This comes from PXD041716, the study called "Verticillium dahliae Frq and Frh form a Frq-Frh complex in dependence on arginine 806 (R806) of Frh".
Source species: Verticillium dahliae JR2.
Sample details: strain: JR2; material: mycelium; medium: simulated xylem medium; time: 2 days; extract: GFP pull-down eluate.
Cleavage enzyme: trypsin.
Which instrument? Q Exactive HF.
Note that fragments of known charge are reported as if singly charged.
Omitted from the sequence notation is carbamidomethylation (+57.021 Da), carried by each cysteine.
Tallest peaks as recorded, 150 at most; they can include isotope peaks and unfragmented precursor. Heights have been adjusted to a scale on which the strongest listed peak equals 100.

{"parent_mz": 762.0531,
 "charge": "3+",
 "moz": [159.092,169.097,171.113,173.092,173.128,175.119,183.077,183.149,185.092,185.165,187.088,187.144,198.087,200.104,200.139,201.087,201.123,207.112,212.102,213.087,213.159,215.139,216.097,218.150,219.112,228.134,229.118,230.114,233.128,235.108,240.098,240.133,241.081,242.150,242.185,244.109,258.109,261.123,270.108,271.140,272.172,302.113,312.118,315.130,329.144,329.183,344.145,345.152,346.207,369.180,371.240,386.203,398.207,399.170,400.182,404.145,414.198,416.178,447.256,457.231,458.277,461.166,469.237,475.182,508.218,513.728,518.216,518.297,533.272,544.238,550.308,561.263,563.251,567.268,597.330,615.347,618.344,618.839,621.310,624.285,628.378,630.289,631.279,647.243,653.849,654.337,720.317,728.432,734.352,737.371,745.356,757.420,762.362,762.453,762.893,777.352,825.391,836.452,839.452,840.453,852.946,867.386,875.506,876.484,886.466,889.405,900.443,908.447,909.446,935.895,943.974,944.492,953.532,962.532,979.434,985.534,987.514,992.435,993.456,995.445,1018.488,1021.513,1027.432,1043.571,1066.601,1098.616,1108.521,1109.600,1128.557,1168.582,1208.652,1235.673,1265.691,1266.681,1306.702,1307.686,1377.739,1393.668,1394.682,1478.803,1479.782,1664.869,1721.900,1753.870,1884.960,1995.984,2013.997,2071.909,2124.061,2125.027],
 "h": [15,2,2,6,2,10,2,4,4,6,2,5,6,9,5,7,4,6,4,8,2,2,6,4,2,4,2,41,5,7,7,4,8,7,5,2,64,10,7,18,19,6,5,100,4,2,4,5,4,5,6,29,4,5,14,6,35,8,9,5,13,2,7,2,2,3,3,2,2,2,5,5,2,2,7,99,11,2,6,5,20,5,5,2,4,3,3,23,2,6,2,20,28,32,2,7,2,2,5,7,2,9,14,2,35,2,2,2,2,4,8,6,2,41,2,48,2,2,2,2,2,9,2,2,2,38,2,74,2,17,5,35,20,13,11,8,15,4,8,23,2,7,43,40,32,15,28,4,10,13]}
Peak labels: y1 175.12 | y2 272.17 | y3 371.24 | y4 458.28 | y6 628.38 | y7 757.42 | y8 886.47 | y9 985.53 | y10 1098.62 | y11 1235.67 | y11++ 618.34 | y12 1306.70 | y12++ 653.85 | y13 1377.74 | y14 1478.80 | y15 1664.87 | y16 1721.90 | y17 1884.96 | y18 2014.00 | b3 271.14 | b4 400.18 | b5 563.25 | y16-NH3++ 852.95 | y19-H2O 2124.06 | y19-NH3 2125.03 | int. AQE 329.14 | int. YGWT 508.22 | imm W 159.09 | y11++ M+1 618.84
Peptide call: AAQEYGWTAAHLVEEGLSVPR - 99%
Mods: none
Molecular formula: C102H154N28O32
Calculated mass: 2283.1284 Da